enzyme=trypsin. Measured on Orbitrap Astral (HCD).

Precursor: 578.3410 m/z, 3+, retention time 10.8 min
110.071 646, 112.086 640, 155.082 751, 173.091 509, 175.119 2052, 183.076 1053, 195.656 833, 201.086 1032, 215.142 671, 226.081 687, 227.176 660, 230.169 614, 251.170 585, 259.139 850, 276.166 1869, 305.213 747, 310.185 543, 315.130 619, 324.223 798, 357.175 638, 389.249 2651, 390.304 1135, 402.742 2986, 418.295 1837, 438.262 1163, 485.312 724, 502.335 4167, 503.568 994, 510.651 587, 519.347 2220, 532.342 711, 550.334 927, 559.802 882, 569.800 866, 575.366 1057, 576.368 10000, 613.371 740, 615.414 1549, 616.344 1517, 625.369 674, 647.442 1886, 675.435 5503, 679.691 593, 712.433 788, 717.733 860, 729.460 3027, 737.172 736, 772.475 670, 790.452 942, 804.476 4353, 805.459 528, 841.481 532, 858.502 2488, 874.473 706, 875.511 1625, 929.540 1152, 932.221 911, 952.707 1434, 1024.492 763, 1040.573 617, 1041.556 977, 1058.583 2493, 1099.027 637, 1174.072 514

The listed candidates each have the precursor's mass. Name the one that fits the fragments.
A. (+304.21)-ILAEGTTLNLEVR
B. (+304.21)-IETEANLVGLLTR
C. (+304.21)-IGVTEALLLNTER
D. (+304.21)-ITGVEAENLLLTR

Candidate D, (+304.21)-ITGVEAENLLLTR. Matched b and y ions per candidate: 2 for A, 5 for B, 8 for C and 15 for D.

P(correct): 99%
Interpreted peaks:
* 175.119 = y1 +R
* 276.166 = y2 +T
* 389.249 = y3 +L
* 502.335 = y4 +L
* 615.414 = y5 +L
* 729.460 = y6 +N
* 858.502 = y7 +E
* 929.540 = y8 +A
* 1058.583 = y9 +E
* 418.295 = b1 +(+304.21)-I
* 519.347 = b2 +T
* 576.368 = b3 +G
* 675.435 = b4 +V
* 804.476 = b5 +E
* 875.511 = b6 +A
* 259.139 = y2-NH3
* 485.312 = y4-NH3
* 712.433 = y6-NH3
* 841.481 = y7-NH3
* 1040.573 = y9-H2O
* 1041.556 = y9-NH3
* 390.304 = a1
* 647.442 = a4
* 173.091 = EA-CO internal
* 183.076 = EA-H2O internal
* 201.086 = EA internal
* 227.176 = LL internal
* 315.130 = AEN internal
* 357.175 = ENL internal
* 112.086 = imm R-NH3
* 305.213 = tag ion